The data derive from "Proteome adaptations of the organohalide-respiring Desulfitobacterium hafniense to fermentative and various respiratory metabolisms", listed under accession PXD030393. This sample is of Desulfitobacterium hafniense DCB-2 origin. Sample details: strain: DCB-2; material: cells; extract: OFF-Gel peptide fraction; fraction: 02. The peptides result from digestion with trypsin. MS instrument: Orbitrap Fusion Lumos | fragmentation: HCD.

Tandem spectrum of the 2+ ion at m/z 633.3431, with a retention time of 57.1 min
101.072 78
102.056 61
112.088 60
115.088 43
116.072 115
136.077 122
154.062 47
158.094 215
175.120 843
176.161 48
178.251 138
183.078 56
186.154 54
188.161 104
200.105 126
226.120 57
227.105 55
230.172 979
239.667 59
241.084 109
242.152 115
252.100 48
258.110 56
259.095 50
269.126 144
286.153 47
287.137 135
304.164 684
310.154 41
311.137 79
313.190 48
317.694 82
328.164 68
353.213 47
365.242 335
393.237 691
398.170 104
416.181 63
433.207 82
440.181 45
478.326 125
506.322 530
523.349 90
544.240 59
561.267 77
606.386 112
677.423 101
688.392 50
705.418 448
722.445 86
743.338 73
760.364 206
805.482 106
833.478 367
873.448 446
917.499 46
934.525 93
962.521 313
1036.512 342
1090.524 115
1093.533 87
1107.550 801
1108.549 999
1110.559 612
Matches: {"(tmt)-YIQAQEER": 0.99}
Modified residues: a TMT 6/10/11-plex tag on the N-terminus; Bonds covered: 6 of 7; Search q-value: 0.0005; Order not shown by the fragments: Q3-A4
Ion assignments: 175.120 y1 | 304.164 y2 | 433.207 y3 | 561.267 y4 | 760.364 y6 | 873.448 y7 | 393.237 b1 | 506.322 b2 | 705.418 b4 | 833.478 b5 | 962.521 b6 | 158.094 y1-NH3 | 286.153 y2-H2O | 287.137 y2-NH3 | 416.181 y3-NH3 | 544.240 y4-NH3 | 743.338 y6-NH3 | 688.392 b4-NH3 | 365.242 a1 | 478.326 a2 | 606.386 a3 | 677.423 a4 | 805.482 a5 | 934.525 a6 | 200.105 internal-QA | 241.084 internal-EE-H2O | 242.152 internal-IQ | 258.110 internal-QE | 259.095 internal-EE | 313.190 internal-IQA | 328.164 internal-QAQ | 101.072 Imm-Q | 102.056 Imm-E | 112.088 Imm-R-NH3 | 136.077 Imm-Y | 230.172 cleaved tag